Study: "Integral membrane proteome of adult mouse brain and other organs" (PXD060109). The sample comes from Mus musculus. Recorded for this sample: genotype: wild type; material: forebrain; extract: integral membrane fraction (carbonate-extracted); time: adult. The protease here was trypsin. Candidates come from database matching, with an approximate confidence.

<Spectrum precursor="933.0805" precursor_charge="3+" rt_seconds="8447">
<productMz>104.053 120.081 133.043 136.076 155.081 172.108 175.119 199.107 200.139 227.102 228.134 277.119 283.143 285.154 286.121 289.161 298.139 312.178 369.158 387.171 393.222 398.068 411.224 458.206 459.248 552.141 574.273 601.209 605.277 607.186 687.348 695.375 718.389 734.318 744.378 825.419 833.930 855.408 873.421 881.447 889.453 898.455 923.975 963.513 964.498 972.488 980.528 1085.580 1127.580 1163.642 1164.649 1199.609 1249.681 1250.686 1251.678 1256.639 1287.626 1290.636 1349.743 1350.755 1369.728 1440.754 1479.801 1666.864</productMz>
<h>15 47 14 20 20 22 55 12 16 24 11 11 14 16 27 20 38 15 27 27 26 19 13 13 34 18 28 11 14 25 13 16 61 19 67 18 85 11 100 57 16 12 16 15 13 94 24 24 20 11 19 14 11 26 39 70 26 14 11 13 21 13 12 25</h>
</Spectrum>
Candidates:
  MC(+47.98)DPGMTAFEPEALGNLVEGLDFHR | strong, 85%
  anything else | very weak, 15%
Mods: trioxidation on C2; Elemental formula: C119H181N31O41S3; Precursor error: +0.1 ppm; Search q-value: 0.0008; From protein: Calcium/calmodulin-dependent protein kinase type II subunit alpha (Camk2a, P11798); Protein's organism: Mus musculus; Observed mass: 2796.220 Da
Peak identities:
- 104.053: immonium M
- 120.081: immonium F
- 155.081: int. PG
- 175.119: y1
- 199.107: int. EP-CO
- 200.139: int. NL-CO
- 227.102: int. EP
- 228.134: int. NL
- 277.119: int. FE
- 285.154: int. LGN
- 286.121: int. PGM
- 298.139: int. PEA
- 312.178: y2
- 387.171: int. PGMT
- 398.068: b3
- 411.224: int. PEAL
- 458.206: int. PGMTA
- 459.248: y3
- 552.141: b5
- 574.273: y4
- 605.277: int. PGMTAF
- 687.348: y5
- 744.378: y6
- 825.419: y15-NH3++
- 833.930: y15++
- 855.408: y7-H2O
- 873.421: y7
- 889.453: y16-H2O++
- 898.455: y16++
- 972.488: y8
- 1085.580: y9
- 1199.609: y10
- 1256.639: y11
- 1369.728: y12
- 1440.754: y13
- 1666.864: y15